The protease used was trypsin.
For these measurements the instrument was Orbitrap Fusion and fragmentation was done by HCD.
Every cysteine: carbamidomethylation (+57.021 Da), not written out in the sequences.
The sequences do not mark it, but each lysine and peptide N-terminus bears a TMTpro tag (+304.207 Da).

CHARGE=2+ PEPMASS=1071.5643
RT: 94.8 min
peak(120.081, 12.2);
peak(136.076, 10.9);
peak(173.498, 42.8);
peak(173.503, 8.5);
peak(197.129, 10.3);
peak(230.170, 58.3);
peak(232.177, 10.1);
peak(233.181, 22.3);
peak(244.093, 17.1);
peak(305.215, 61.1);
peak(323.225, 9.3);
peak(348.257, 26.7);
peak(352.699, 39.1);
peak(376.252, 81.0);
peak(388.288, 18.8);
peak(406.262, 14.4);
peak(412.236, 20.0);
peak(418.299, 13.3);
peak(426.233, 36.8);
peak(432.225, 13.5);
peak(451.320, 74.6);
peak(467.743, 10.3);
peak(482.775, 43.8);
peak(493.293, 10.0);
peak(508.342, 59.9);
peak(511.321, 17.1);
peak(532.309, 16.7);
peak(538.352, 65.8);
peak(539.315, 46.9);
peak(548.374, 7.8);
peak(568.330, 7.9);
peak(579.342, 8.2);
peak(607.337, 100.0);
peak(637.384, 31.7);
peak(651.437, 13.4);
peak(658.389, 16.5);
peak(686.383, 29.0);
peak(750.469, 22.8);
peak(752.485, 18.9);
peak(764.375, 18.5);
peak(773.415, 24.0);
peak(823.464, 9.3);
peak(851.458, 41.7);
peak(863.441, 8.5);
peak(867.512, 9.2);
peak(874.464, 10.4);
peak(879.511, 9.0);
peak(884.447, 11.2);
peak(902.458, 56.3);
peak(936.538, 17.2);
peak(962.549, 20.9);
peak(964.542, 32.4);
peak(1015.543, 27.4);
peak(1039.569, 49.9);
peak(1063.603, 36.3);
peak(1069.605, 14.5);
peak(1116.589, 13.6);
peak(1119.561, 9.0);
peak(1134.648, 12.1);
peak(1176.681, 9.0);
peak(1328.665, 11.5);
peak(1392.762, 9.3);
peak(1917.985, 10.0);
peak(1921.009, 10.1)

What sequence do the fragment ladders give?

At charge 2+, a precursor m/z of 1071.5643 gives a neutral mass of 2141.114 Da.

y series read C-terminus first; origin at water plus a proton (19.018):
y1 451.320: +432.302 = K(+304.21)
y2 508.342: +57.022 = G
y3 637.384: +129.042 = E
y4 750.469: +113.085 = L/I
y5 879.511: +129.042 = E
Final y -> MH+: 1262.61 = a gap that this step does not resolve

The b ladder begins at 1.007 (a proton) and is read from the N-terminus:
b1 376.252: +375.245 = A with the terminal +304.21
b2 539.315: +163.063 = Y
b3 686.383: +147.068 = F
b4 773.415: +87.032 = S
b5 902.458: +129.043 = E
b6 1015.543: +113.085 = L/I
b7 1116.589: +101.046 = T

Joining the ladders at b 1116.589 and y 879.511: 147.03 = M(+15.99)

Answer: the peptide is AYFSELTM[Oxidation]ELEGK, with calculated mass 2141.121 Da. Telling L from I takes more than these masses.

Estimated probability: 99%
Ion assignments:
| m/z | ion |
|---|---|
| 376.252 | b1 |
| 451.320 | y1 |
| 305.215 | intact tag |
| 508.342 | y2 |
| 902.458 | b5 |
| 1039.569 | p-CH4SO++ |
| 539.315 | b2 |
| 1063.603 | y7-CH4SO |
| 637.384 | y3 |
| 686.383 | b3 |
| 1015.543 | b6 |
| 348.257 | a1 |
| 773.415 | b4 |
| 750.469 | y4 |
| 962.549 | y6-CH4SO |
| 511.321 | a2 |
| 658.389 | a3 |
| 1116.589 | b7 |
| 120.081 | imm F |
| 1328.665 | b9-CH4SO |
| 884.447 | b5-H2O |
| 136.076 | imm Y |
| 874.464 | a5 |
| 1392.762 | y10-CH4SO |
| 1176.681 | y8-CH4SO |
| 879.511 | y5 |